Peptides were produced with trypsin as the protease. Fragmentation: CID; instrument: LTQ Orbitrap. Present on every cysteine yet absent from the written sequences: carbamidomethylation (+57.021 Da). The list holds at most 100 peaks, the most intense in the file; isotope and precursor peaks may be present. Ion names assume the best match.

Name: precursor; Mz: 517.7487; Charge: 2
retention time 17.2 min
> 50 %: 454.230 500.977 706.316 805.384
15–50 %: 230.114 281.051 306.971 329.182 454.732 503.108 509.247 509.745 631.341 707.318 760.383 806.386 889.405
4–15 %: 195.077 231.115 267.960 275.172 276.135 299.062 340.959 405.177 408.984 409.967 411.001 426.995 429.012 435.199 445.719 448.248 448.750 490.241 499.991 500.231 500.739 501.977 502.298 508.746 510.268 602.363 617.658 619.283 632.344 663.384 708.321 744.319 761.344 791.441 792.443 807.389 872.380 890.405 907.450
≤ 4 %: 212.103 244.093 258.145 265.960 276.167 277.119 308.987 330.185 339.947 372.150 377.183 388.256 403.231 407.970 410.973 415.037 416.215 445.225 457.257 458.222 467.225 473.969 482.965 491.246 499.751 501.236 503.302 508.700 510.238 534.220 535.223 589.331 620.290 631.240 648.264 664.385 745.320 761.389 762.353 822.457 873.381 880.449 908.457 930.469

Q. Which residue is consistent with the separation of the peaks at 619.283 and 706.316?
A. Observed 87.033, residue mass 87.032, matched to serine (S).

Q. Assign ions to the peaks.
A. y3 +WER at 490.241 | y4 +E at 619.283 | y5 +S at 706.316 | y6 +V at 805.384 | y7^2+ +Q at 467.225 | b2 +TQ at 230.114 | b3 +V at 329.182 | b4 +S at 416.215 | y7-H2O^2+ at 458.222 | b2-H2O at 212.103 | parent-H2O^2+ at 508.746 | b2 13C at 231.115 | b3 13C at 330.185 | y3 13C at 491.246 | y4 13C at 620.290 | y5 13C at 707.318 | y5 13C2 at 708.321 | y6 13C at 806.386 | y6 13C2 at 807.389

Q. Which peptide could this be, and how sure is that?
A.
1. TQVSEWER, near certain, 99%

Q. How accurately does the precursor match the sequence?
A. The error is 0.0 ppm, given a calculated m/z of 517.7487.